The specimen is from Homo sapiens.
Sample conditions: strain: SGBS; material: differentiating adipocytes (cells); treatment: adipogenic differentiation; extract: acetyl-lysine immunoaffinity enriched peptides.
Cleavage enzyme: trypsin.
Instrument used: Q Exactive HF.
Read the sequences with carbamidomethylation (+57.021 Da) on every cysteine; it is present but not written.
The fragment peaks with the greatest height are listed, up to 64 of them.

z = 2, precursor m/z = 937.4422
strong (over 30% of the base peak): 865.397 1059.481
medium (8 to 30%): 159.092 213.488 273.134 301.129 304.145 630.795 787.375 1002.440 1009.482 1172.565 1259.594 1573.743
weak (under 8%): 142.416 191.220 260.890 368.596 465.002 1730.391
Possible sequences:
* NWGGSLSLGHPFGATGCR (90%)
Formula: C81H120N26O24S
Theoretical neutral mass: 1872.8690 Da
Share of listed intensity explained: 76%
Bond coverage: 6 of 17
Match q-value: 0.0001
Specificity: one end was not made by the enzyme
Stretches of unproven order: N1-W2, G3-L6, P11-R18
Annotated peaks:
865.397 → y8+
1002.440 → y9+
1059.481 → y10+
1172.565 → y11+
1259.594 → y12+
1573.743 → y16+
787.375 → y16++
301.129 → b2+
1009.482 → b10+
273.134 → a2+
159.092 → W immonium